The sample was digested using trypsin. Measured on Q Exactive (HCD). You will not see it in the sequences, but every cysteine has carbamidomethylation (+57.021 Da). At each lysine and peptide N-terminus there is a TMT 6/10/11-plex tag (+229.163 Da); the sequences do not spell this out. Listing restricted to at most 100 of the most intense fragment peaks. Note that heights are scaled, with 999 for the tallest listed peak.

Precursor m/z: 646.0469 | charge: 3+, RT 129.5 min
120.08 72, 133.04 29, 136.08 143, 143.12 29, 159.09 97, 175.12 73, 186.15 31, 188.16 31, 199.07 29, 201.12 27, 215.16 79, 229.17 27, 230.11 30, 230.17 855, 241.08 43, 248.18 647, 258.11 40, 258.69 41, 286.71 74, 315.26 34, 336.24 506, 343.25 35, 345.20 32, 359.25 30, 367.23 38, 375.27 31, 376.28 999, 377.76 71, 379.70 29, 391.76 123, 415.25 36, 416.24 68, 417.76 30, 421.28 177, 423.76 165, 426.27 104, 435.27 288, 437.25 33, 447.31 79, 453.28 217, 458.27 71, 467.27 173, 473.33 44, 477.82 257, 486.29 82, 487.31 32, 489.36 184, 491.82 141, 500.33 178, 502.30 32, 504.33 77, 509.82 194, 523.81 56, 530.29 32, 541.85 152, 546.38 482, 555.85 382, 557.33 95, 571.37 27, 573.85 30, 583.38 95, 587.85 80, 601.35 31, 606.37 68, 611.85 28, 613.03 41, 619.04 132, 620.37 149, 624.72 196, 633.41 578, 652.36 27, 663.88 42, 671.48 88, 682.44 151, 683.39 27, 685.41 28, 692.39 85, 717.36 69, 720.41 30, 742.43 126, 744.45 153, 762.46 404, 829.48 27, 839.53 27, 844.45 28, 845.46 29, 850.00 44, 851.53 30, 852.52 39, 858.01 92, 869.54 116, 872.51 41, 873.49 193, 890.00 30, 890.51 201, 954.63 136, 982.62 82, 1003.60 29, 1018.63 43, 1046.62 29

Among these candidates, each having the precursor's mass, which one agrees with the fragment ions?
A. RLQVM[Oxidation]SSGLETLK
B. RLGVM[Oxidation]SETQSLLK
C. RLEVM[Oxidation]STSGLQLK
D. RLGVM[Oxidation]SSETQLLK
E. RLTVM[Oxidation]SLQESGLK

The answer is RLTVM[Oxidation]SLQESGLK, option E. b and y ions matched to peaks: 3 for A, 2 for B, 2 for C, 2 for D and 14 for E.

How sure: almost certain, 99%
Fragment matches:
230.17: tag ion
359.25: y(1)-NH3
376.28: y(1)
423.76: b(5)++
458.27: b(6)-H2O++
467.27: b(6)++
489.36: y(2)
502.30: y(7)++
523.81: b(7)++
546.38: y(3)
583.38: b(3)-NH3
587.85: b(8)++
624.72: prec-CH4SO+++
633.41: y(4)
652.36: b(9)++
682.44: b(4)-NH3
744.45: y(5)-H2O
762.46: y(5)
829.48: b(5)-NH3
869.54: b(6)-CH4SO
872.51: y(6)-H2O
873.49: y(6)-NH3
890.51: y(6)
982.62: b(7)-CH4SO
1003.60: y(7)
1018.63: a(7)
1046.62: b(7)